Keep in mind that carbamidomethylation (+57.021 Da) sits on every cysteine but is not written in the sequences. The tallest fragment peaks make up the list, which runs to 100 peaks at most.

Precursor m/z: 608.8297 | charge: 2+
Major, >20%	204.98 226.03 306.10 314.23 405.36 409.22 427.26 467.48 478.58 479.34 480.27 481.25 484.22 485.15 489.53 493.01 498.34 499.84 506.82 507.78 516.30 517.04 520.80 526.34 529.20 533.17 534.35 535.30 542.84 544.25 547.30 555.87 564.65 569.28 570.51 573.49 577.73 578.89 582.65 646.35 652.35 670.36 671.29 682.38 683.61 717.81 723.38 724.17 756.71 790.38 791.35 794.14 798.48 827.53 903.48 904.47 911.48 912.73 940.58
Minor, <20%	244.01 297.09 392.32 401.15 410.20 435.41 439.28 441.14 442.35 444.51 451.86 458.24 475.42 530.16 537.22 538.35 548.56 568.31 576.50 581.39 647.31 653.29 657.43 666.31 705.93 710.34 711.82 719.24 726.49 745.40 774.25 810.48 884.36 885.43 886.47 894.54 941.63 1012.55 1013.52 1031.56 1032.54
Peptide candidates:
#1 ANKLKDQLTGE (99%)
Formula: C51H89N15O19
Cleavages seen: 8 of 10
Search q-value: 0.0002
Precursor neutral mass: 1215.645 Da
Fragment assignments:
- y2, 204.98
- y3, 306.10
- y5, 547.30
- y7, 790.38
- y8, 903.48
- y9, 1031.56
- y9++, 516.30
- y10++, 573.49
- b3, 314.23
- b4, 427.26
- b6, 670.36
- b7, 798.48
- b8, 911.48
- b9, 1012.55
- y4-H2O, 401.15
- b3-NH3, 297.09
- b4-H2O, 409.22
- b5-NH3, 538.35
- b6-H2O, 652.35
- b8-NH3, 894.54
- b6-H2O iso1, 653.29
- b6 iso1, 671.29
- y7 iso1, 791.35
- y8 iso1, 904.47
- y9 iso1, 1032.54

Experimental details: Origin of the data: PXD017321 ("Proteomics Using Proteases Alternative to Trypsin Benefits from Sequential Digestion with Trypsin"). Sample origin: Schizosaccharomyces pombe OY26. The sample: strain: oy26; material: whole cell lysate; extract: in-gel digest with GluC. The protein sample was treated with Glu-C for digestion. Peptides were fragmented with CID and the spectra were recorded on LTQ Orbitrap Elite. Low-resolution MS/MS; allow 0.5 m/z on fragment masses.